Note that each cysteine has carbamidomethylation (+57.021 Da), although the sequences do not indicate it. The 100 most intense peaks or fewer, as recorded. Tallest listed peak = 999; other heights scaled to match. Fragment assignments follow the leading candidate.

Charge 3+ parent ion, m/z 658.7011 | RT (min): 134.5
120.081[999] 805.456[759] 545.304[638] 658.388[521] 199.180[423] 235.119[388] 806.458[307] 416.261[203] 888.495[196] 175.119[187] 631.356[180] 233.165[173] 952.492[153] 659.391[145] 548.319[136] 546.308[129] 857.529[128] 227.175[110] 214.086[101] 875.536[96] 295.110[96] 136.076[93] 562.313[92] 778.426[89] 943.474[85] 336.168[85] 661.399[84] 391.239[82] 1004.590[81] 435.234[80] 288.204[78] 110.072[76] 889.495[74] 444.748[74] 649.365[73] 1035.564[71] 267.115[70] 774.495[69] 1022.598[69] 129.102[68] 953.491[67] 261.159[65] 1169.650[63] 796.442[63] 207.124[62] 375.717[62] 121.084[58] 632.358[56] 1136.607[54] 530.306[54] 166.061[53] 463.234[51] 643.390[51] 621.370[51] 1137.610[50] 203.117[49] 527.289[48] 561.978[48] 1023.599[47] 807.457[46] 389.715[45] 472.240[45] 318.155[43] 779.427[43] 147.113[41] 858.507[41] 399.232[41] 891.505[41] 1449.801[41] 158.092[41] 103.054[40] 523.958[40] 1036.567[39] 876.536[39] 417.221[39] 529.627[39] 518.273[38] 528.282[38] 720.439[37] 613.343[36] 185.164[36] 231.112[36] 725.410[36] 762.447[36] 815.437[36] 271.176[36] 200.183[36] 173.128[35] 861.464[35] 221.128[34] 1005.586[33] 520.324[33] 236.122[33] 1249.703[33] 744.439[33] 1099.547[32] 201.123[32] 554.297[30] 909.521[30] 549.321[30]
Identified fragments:
m/z 175.119: y1 +R
m/z 288.204: y2 +L
m/z 416.261: y3 +Q
m/z 545.304: y4 +E
m/z 805.456: y6 +FL
m/z 952.492: y7 +M(+15.99)
m/z 1099.547: y8 +F
m/z 227.175: b2 +LI
m/z 661.399: b6
m/z 774.495: b7 +L
m/z 875.536: b8 +T
m/z 1022.598: b9 +F
m/z 1169.650: b10 +M(+15.99)
m/z 158.092: y1-NH3
m/z 271.176: y2-NH3
m/z 399.232: y3-NH3
m/z 527.289: y4-H2O
m/z 528.282: y4-NH3
m/z 888.495: y7-CH4SO
m/z 1035.564: y8-CH4SO
m/z 1136.607: y9-CH4SO
m/z 1449.801: y12-CH4SO
m/z 643.390: b6-H2O
m/z 857.529: b8-H2O
m/z 1004.590: b9-H2O
m/z 199.180: a2
m/z 173.128: internal TV-CO
m/z 201.123: internal TV
m/z 207.124: internal PH-CO
m/z 233.165: internal FL-CO
m/z 235.119: internal PH
m/z 261.159: internal FL
m/z 267.115: internal FM(+15.99)-CO
m/z 295.110: internal FM(+15.99)
m/z 318.155: internal PHT-H2O
m/z 336.168: internal PHT
m/z 435.234: internal PHTV
m/z 548.319: internal PHTVL
m/z 649.365: internal PHTVLT
m/z 110.072: imm(H)
m/z 120.081: imm(F)
m/z 121.084: imm(F) isotope
m/z 200.183: a2 isotope
m/z 236.122: internal PH isotope
m/z 546.308: y4 isotope
m/z 549.321: internal PHTVL isotope
m/z 806.458: y6 isotope
m/z 807.457: y6 2nd isotope
m/z 876.536: b8 isotope
m/z 889.495: y7-CH4SO isotope
m/z 953.491: y7 isotope
m/z 1005.586: b9-H2O isotope
m/z 1023.599: b9 isotope
m/z 1036.567: y8-CH4SO isotope
m/z 1137.610: y9-CH4SO isotope
Top hit: LIPHTVLTFM(+15.99)FLEQLR
Probability correct: 99%
Alternatives: none in contention
Mods: oxidation on M10
Formula: C93H148N22O23S
Share of listed intensity explained: 71%
Bond coverage: 10 of 15
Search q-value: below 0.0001
Protein: Mitochondrial dicarboxylate carrier (Slc25a10, Q9QZD8)
Species: Mus musculus

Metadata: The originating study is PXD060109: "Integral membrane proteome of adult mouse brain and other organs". In terms of species, the sample is from Mus musculus. The sample: genotype: wild type; material: kidney; extract: integral membrane fraction (carbonate-extracted); time: adult. Proteins were cut into peptides with trypsin.